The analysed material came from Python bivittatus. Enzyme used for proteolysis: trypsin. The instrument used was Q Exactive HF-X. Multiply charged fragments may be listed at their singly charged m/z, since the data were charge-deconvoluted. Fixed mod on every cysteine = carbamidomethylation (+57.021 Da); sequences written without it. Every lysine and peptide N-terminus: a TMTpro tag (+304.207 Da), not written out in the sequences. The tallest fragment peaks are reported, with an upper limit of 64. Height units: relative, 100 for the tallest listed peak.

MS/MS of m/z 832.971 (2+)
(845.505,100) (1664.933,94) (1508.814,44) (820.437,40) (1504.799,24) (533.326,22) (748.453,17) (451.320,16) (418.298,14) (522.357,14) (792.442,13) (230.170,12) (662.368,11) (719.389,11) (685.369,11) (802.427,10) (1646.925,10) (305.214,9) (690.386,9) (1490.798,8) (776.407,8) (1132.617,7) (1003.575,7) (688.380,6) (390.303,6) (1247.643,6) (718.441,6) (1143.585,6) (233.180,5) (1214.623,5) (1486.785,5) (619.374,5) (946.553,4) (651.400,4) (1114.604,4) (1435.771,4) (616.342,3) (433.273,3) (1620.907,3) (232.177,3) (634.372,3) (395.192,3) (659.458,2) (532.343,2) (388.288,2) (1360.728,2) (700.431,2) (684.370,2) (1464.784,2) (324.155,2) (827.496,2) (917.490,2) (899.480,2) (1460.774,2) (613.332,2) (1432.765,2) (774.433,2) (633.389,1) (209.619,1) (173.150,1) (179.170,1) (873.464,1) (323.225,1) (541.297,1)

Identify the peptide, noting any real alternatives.
LDEGTPPEAK, probability 0.99

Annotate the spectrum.
451.320 y1 +K
522.357 y2 +A
651.400 y3 +E
748.453 y4 +P
845.505 y5 +P
946.553 y6 +T
1003.575 y7 +G
1132.617 y8 +E
1247.643 y9 +D
418.298 b1 +L
533.326 b2 +D
662.368 b3 +E
719.389 b4 +G
820.437 b5 +T
917.490 b6 +P
1143.585 b8 +PE
1214.623 b9 +A
633.389 y3-H2O
827.496 y5-H2O
1114.604 y8-H2O
802.427 b5-H2O
899.480 b6-H2O
390.303 a1
634.372 a3
792.442 a5
1664.933 prec
324.155 internal PPE
395.192 internal PPEA
305.214 tag ion